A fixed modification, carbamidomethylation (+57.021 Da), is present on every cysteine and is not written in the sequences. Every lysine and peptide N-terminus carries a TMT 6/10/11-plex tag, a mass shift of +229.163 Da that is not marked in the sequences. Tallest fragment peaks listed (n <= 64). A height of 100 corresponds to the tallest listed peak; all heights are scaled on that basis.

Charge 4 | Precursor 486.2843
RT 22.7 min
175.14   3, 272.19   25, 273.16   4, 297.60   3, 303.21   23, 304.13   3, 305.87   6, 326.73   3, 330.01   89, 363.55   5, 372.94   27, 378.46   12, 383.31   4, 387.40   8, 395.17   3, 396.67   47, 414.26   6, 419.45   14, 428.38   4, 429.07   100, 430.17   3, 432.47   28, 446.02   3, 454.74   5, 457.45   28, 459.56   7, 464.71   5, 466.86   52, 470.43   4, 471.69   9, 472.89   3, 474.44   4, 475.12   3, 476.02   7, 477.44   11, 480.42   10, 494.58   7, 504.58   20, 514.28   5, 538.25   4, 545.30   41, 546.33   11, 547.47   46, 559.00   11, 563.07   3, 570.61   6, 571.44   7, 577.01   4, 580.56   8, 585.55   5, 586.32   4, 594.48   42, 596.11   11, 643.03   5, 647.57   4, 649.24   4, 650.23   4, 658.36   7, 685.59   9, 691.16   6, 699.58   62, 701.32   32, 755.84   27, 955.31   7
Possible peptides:
1. KREDEAPILEQR, 99%
Modifications: only the fixed ones
Chemical formula: C78[13C]8H146N22[15N]2O26
Monoisotopic mass: 1941.1049 Da
Precursor mass error: +1.6 ppm
Share of listed intensity explained: 64%
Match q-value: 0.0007
From protein: Zinc finger MYM-type protein 3 (ZMYM3, Q14202)
Organism: Homo sapiens
Residues whose order the peaks leave open: K1-E5
Fragment ions: [(175.14, "y1"), (303.21, "y2"), (330.01, "y5(2+)"), (378.46, "y6(2+)"), (396.67, "b6(3+)"), (429.07, "b7(3+)"), (432.47, "y3"), (466.86, "b8(3+)"), (504.58, "b9(3+)"), (545.30, "y4"), (546.33, "y4 isotope"), (547.47, "b10(3+)"), (559.00, "b5(2+)"), (594.48, "b6(2+)"), (643.03, "b7(2+)"), (658.36, "y5"), (699.58, "b8(2+)"), (755.84, "b9(2+) or y6")]

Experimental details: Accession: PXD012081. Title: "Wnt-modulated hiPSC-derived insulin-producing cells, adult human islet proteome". The sample was taken from Homo sapiens. Sample conditions: run type: fraction series; material: hiPSC-derived pancreatic endocrine cells and adult pancreatic islets (mixed in TMT pool); extract: basic pH reversed-phase peptide fraction. Proteolysis was carried out with trypsin. Fragmentation was carried out by CID, with Orbitrap Fusion as the instrument. Fragment masses are of low resolution, good to about 0.5 m/z.